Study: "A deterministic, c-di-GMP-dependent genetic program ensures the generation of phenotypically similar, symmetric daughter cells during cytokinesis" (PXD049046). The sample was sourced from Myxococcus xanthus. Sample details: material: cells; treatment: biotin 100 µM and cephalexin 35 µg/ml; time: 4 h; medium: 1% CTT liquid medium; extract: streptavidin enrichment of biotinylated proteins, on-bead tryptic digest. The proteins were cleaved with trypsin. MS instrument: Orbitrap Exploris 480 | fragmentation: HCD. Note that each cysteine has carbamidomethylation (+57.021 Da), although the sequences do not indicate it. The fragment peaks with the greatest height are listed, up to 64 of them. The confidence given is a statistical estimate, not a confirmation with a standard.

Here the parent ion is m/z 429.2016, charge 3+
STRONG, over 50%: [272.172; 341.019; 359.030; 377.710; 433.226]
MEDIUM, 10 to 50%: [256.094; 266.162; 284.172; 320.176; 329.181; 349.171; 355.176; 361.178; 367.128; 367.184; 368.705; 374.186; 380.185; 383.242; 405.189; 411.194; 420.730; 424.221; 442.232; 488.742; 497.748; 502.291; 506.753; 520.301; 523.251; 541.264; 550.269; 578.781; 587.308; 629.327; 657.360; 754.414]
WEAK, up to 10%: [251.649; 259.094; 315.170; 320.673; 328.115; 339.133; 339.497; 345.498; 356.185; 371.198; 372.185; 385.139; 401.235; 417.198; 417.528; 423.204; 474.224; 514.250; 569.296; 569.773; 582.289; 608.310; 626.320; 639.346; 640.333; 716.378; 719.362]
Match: EGSEEPHHVHK
Conf.: near certain, 99%
Modifications: none; Elemental formula: C54H80N18O19; Monoisotopic mass: 1284.5847 Da; Error: -1.4 ppm; Backbone bonds with an ion: 9 of 10; Source protein: NADH-quinone oxidoreductase subunit I (nuoI, Q1D8T0); Location: 192-202; Neutral mass: 1284.583 Da; Stretches of unproven order: H10-K11
Annotation: 284.172 [y2+], 383.242 [y3+], 520.301 [y4+], 657.360 [y5+], 329.181 [y5++], 754.414 [y6+], 377.710 [y6++], 442.232 [y7++], 506.753 [y8++], 550.269 [y9++], 367.184 [y9+++], 578.781 [y10++], 266.162 [y2-H2O+], 502.291 [y4-H2O+], 640.333 [y5-NH3+], 320.673 [y5-NH3++], 433.226 [y7-H2O++], 497.748 [y8-H2O++], 541.264 [y9-H2O++], 569.773 [y10-H2O++], 256.094 [b3-H2O+], 385.139 [b4-H2O+], 423.204 [p-H2O+++], 259.094 [int(EE)], 608.310 [int(PHHVH)]